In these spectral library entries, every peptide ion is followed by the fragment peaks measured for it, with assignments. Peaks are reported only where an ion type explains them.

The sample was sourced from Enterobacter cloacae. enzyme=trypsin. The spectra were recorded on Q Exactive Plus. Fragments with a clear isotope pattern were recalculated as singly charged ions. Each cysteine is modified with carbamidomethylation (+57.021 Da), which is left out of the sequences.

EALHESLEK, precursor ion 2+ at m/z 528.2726
84.045 10 imm. E-H2O
84.082 29 imm. K-NH3
86.097 45 imm. L/I
102.056 24 a(1)
110.072 41 imm. H
129.103 49 y(1)-H2O
130.087 29 y(1)-NH3
147.113 56 y(1)
173.093 18 a(2)
183.078 7 b(2)-H2O
201.088 28 b(2)
258.145 15 y(2)-H2O
267.110 6 internal HE
276.157 9 y(2)
433.224 13 b(4)-H2O
451.231 6 b(4)
476.273 16 y(4)
562.262 12 b(5)-H2O
580.277 8 b(5)
605.315 31 y(5)
649.294 19 b(6)-H2O
667.305 7 b(6)
742.375 100 y(6)
762.380 15 b(7)-H2O
780.385 7 b(7)
855.459 21 y(7)
891.417 11 b(8)-H2O
926.497 14 y(8)
1055.542 80 precursor
Estimated confidence: 99%

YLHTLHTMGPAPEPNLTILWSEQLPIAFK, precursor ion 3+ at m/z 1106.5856
294.182 11 y(2)
325.188 14 internal PNL
365.220 15 y(3)
426.236 8 internal PNLT
575.358 72 y(5)
688.444 13 y(6)
765.409 14 b(6)
945.546 10 y(8)
979.491 16 b(8)-H2O
997.497 15 b(8)
1032.577 58 y(9)
1050.563 8 b(19)++
1054.517 24 b(9)
1143.593 8 b(20)++
1194.613 15 a(11)
1204.597 9 b(11)-H2O
1218.655 82 y(10)
1222.606 78 b(11)
1331.739 66 y(11)
1444.832 19 y(12)
1448.705 100 b(13)
1545.883 11 y(13)
1659.802 18 b(15)
1772.885 27 b(16)
1855.920 62 b(17)-H2O
1873.934 22 b(17)
1969.007 35 b(18)-H2O
1987.020 17 b(18)
Estimated confidence: 99%